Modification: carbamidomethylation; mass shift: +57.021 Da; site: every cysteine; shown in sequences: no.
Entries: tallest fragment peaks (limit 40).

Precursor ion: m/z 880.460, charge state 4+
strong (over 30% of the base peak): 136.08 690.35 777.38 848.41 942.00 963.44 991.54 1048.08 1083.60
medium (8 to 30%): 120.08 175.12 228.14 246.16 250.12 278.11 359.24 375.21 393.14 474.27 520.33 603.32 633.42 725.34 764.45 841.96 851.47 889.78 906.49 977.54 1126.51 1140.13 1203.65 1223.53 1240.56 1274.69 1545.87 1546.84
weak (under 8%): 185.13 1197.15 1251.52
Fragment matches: 136.08 (imm(Y)), 175.12 (y1), 185.13 (internal LA), 228.14 (internal IN), 246.16 (y2), 250.12 (internal NY-CO), 278.11 (internal NY), 359.24 (y3), 393.14 (internal NYD), 474.27 (y4), 520.33 (b5), 603.32 (y5), 633.42 (b6), 690.35 (y6), 764.45 (b7), 777.38 (y7), 841.96 (b16++), 848.41 (y8), 906.49 (b17++), 942.00 (b18++), 963.44 (y9), 991.54 (b19++), 1048.08 (b20++), 1083.60 (b21++), 1126.51 (y10), 1140.13 (b22++), 1197.15 (b23++), 1223.53 (y11-NH3), 1240.56 (y11), 1545.87 (b15)
Peptide candidates:
- ILGVHIMSPNAGELIHEAVLAINYDASSEDIAR (very high)
Share of listed intensity explained: 89%; Cleavages seen: 21 of 32

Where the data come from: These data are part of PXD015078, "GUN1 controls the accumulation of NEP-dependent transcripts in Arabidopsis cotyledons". Organism: Arabidopsis thaliana. Recorded for this sample: strain: Col-0; genotype: wild type; material: seedlings (cotyledons); treatment: lincomycin; time: 6 days after sowing; extract: soluble protein fraction. Cleaved with trypsin. What were the spectra measured on? Q Exactive.